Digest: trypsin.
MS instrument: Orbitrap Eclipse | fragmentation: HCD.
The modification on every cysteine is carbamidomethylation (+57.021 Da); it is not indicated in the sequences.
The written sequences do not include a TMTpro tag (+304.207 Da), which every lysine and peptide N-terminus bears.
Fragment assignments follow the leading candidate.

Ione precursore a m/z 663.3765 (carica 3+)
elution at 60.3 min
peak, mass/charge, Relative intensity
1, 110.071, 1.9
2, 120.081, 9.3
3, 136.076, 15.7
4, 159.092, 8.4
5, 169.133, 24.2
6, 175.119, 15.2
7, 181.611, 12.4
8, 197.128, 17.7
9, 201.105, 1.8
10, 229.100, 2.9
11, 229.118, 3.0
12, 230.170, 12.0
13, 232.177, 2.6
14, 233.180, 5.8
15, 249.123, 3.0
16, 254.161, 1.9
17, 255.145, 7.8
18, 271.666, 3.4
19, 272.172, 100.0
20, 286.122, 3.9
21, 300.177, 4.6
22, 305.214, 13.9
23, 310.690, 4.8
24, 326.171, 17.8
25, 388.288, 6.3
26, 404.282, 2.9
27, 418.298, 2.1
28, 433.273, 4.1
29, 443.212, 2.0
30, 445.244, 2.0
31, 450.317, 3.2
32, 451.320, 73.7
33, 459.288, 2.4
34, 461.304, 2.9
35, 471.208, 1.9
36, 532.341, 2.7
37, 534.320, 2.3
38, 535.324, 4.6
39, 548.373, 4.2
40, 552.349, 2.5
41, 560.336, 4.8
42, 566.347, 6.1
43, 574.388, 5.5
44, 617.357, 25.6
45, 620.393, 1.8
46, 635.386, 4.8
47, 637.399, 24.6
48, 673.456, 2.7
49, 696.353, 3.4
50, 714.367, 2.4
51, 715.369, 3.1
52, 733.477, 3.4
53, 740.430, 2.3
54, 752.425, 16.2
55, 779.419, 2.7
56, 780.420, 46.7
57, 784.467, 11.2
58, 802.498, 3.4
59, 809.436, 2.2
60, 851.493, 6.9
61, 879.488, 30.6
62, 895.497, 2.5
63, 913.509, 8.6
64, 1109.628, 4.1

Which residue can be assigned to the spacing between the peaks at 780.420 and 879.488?
Here the gap is 99.068, a match for valine (V) with its residue mass of 99.068.

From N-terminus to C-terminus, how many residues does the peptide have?
Its length is 12 residues.

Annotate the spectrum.
ion	m/z
y(1)	451.320
b(5)	780.420
b(6)	879.488
b(4)	617.357
y(2)	637.399
int. VP-CO	169.133
int. PVE	326.171
int. VP	197.128
a(5)	752.425
Imm-Y	136.076
intact tag	305.214
y(3)	784.467
Imm-F	120.081
y(4)	913.509
Imm-W	159.092
a(6)	851.493
y(2)-NH3^2	310.690
b(3)	560.336
y(6)	1109.628
int. VE	229.118
a(3)	532.341
y(4)-H2O	895.497
b(2)	459.288

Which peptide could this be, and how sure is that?
PGTGYVPVEFWK
Estimated confidence: 0.99

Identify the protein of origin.
Protein CBFA2T2 (CBFA2T2, O43439), residues 428 to 439.